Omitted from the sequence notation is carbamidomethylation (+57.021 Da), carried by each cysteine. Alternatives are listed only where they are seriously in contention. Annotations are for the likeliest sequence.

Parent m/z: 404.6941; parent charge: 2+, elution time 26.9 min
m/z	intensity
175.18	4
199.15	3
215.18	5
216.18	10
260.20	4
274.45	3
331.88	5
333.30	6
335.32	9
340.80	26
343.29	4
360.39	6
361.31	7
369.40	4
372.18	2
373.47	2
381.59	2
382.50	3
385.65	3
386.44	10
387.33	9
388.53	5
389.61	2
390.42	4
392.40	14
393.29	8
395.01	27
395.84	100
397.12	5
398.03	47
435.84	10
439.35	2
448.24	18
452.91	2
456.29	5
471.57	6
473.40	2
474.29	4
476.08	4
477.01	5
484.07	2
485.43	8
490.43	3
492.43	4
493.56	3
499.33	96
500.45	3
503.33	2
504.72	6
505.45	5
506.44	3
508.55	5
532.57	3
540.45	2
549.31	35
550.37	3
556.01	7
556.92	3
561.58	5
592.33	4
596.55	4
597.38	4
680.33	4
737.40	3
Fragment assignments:
parent-18(2+)	395.84
y4	549.31
y5(2+)	340.80
y3	448.24
y2	335.32
b4	361.31
b5-18	456.29
y5	680.33
b4-18	343.29
y1	175.18
b5	474.29
b3	260.20
y4 isotope	550.37
y6	737.40
Ranking:
1. AGMTICR: secure
Modifications: only the fixed ones
Formula: C31H57N11O10S2
Explained intensity: 37%

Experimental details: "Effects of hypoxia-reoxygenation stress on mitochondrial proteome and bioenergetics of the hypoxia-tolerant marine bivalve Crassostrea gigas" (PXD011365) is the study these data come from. Sample species: Magallana gigas. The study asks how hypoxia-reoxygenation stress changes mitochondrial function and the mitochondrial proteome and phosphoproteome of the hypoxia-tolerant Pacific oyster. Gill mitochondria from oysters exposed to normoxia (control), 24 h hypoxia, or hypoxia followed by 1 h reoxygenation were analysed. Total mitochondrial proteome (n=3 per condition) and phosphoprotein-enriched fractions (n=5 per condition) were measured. Digestion enzyme: trypsin. Fragmentation used: CID. Fragment masses are of low resolution, good to about 0.5 m/z.